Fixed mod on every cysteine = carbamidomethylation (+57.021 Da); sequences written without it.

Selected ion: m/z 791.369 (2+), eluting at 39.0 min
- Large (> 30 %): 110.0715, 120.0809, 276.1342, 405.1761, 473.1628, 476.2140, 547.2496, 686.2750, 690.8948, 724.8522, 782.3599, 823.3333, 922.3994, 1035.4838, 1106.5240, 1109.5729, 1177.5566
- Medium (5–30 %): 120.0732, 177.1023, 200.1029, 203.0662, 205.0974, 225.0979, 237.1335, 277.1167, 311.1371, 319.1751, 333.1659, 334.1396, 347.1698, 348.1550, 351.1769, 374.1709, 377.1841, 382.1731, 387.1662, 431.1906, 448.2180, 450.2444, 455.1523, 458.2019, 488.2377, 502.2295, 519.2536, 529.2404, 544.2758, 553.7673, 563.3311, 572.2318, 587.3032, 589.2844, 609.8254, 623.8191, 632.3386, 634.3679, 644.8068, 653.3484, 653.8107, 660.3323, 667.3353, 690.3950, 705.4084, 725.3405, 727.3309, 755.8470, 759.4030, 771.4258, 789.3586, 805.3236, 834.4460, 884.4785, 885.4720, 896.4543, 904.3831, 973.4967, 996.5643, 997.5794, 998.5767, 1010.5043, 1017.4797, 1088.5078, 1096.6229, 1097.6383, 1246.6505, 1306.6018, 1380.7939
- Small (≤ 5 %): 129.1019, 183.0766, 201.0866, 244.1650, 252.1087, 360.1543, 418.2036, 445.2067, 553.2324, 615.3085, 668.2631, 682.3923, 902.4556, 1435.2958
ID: AGFEAAIVHNVHSDD
Chance of being right: 99%
Alternative assignments: none
Modifications: none
Calculated monoisotopic mass: 1580.7219 Da
Bonds covered: 14 of 14
Protein match: E3 ubiquitin-protein ligase ZNRF4 (ZNRF4, Q8WWF5)
Residues: 178-192
Precursor neutral mass: 1580.723 Da
Order not fixed by the main ion series: none
Annotated peaks: y8 = 922.3994, Imm-F = 120.0809, y7 = 823.3333, b6 = 547.2496, y9 = 1035.4838, y10 = 1106.5240, y4 = 473.1628, y11 = 1177.5566, b5 = 476.2140, b11 = 1109.5729, y6 = 686.2750, b3 = 276.1342, precursor-H2O++ = 782.3599, b4 = 405.1761, Imm-H = 110.0715, b14++ = 724.8522, b12++ = 623.8191, b7 = 660.3323, VHN internal = 351.1769, FE internal = 277.1167, a6 = 519.2536, GFE internal = 334.1396, FEA internal = 348.1550, b8 = 759.4030, b13++ = 667.3353, y11++ = 589.2844, a5 = 448.2180, y4-H2O = 455.1523, b10 = 1010.5043, y12++ = 653.8107, b9 = 896.4543, GF-CO internal = 177.1023, y5 = 572.2318, VHNV internal = 450.2444, y7-H2O = 805.3236, GF internal = 205.0974, y8-H2O = 904.3831, VH internal = 237.1335, HS internal = 225.0979, y12 = 1306.6018, a7 = 632.3386, a4 = 377.1841, b4-H2O = 387.1662, y9-H2O = 1017.4797, SD internal = 203.0662, HNVH internal = 488.2377, y12-H2O++ = 644.8068, y14++ = 755.8470, b5-H2O = 458.2019, y13++ = 727.3309, y10-H2O = 1088.5078, y10++ = 553.7673, b6-H2O = 529.2404, HN internal = 252.1087, EA internal = 201.0866, EA-H2O internal = 183.0766, b12-NH3++ = 615.3085, y6-H2O = 668.2631

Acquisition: The sample was prepared from Homo sapiens. Tandem mass spectra were obtained by HCD.